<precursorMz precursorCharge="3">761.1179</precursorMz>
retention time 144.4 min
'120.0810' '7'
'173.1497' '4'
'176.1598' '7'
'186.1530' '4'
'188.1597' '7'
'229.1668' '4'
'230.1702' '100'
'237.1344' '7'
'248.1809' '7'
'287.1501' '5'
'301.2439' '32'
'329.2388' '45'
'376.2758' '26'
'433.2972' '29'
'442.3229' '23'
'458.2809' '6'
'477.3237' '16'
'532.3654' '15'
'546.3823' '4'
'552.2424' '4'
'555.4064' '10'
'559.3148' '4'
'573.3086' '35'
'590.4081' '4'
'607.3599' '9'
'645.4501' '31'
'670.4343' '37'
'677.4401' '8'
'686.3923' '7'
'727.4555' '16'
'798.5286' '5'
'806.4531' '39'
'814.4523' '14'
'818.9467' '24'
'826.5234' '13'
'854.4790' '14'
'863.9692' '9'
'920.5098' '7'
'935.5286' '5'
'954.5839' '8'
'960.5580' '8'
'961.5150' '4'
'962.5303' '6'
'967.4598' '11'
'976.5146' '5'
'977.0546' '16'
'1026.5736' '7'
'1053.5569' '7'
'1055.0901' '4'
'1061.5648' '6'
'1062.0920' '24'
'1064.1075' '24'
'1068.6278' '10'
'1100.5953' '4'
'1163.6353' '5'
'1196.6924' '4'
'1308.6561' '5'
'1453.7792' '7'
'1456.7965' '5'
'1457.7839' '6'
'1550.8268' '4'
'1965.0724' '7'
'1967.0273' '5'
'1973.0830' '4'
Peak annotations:
- cleaved tag, 230.17
- a1, 301.24
- b1, 329.24
- y1, 376.28
- y2, 433.30
- b2, 442.32
- y3, 532.37
- b3, 555.41
- y9++, 607.36
- y4, 645.45
- b4, 670.43
- b5, 727.46
- a6, 798.53
- y13++, 806.45
- b13++, 818.95
- b6, 826.52
- y14++, 863.97
- y15++, 920.51
- b7, 954.58
- y7, 960.56
- y16++, 977.05
- b8, 1068.63
- y9-NH3, 1196.69
Candidates, best first:
- (tmt)-VLLDGVQNPRAEDLVGK(tmt): very likely, 90%
Modifications: a TMT 6/10/11-plex tag on the N-terminus and a TMT 6/10/11-plex tag on K17
Calculated monoisotopic mass: 2280.3207 Da
Precursor error: +4.9 ppm
Source protein: Complement C3 (C3, P01024)
Residues: 306-322
Probable co-eluting peptide: (tmt)-VEDLQFRVEEESITK(tmt), 3+, precursor 760.75. Ions: b2 458.28, y2 477.32, b3 573.31, y3 590.41, y4 677.44, b4 686.39, b5 814.45, y6 935.53, b6 961.52, y8 1163.64

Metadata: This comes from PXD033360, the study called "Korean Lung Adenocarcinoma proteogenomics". Sample species: Homo sapiens. Experimental condition: material: lung tissue; clinical group: never-smoker lung adenocarcinoma without EGFR or ALK alteration; extract: tryptic peptides, high-pH reversed-phase fraction, global proteome; fraction: 5. Digested with trypsin. Acquired on Q Exactive with HCD.